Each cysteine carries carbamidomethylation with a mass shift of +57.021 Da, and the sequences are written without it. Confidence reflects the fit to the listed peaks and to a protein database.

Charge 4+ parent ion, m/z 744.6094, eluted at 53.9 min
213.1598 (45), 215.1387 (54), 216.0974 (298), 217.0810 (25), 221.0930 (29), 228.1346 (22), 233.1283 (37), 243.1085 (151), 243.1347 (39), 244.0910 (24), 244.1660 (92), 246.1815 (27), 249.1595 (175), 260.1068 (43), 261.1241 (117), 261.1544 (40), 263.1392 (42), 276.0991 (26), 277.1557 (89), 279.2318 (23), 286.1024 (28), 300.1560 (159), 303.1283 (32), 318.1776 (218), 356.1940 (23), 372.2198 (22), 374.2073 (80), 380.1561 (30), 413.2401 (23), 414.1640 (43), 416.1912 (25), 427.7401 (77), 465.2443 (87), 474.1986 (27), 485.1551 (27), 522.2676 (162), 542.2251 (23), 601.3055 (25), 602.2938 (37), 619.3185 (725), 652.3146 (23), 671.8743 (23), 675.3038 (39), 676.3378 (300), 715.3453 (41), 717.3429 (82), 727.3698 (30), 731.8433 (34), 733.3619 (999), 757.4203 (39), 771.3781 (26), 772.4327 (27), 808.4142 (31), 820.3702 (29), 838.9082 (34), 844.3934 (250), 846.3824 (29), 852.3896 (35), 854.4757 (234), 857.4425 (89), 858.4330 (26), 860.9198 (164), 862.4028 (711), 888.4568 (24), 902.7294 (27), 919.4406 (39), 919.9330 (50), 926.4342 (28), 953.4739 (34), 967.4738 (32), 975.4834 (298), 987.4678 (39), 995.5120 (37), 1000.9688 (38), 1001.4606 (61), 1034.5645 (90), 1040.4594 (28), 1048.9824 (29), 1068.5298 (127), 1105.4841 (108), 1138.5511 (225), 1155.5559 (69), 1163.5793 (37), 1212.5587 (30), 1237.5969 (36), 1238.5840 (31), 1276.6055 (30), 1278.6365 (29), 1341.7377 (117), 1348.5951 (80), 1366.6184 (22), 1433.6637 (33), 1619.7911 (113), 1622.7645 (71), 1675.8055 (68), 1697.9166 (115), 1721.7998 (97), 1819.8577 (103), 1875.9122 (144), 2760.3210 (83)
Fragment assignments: int LV = 213.1598 | int LE-CO = 215.1387 | b2 = 216.0974 | int SE = 217.0810 | y4^2 = 233.1283 | int LE = 243.1347 | int QD = 244.0910 | int YL-CO = 249.1595 | int PY = 261.1241 | y2 = 261.1544 | int VY = 263.1392 | int YL = 277.1557 | b3-NH3 = 286.1024 | int LEG = 300.1560 | b3 = 303.1283 | y3 = 318.1776 | int PYL = 374.2073 | b4-H2O = 414.1640 | y4 = 465.2443 | y5 = 522.2676 | b5-H2O = 542.2251 | y6-NH3 = 602.2938 | y6 = 619.3185 | y7 = 676.3378 | b12^2 = 731.8433 | y8 = 733.3619 | y9-H2O = 844.3934 | y9 = 862.4028 | b15^2 = 919.4406 | y10 = 975.4834 | b16^2 = 1000.9688 | b17-NH3^2 = 1048.9824 | y11 = 1138.5511 | y12 = 1237.5969 | b11-NH3 = 1348.5951 | b14-NH3 = 1721.7998 | b15-H2O = 1819.8577 | y24 = 2760.3210
ID: TNSEQDEYNRKPYLVYLEGGPGFGNK
How sure: 99%
Mods: none | Molecular formula: C132H195N35O44 | Monoisotopic mass: 2974.4097 Da | Mass error: -0.4 ppm | Protein match: AB hydrolase-1 domain-containing protein (SMACR_00373, A0A8S8ZJ94) | Location: 63-88 | Species: Sordaria macrospora | Stretches of unproven order: T1-N2, E4-P12, Y13-L14, N25-K26

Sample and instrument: Sampled organism(s): Sordaria macrospora. Recorded for this sample: strain: R19027 (wild type); genotype: wild type; genome: PRJNA391581; material: mycelium; time: 7 days; medium: BMM liquid medium; method: trypsin digestion, pH 8. Protein cleavage by trypsin.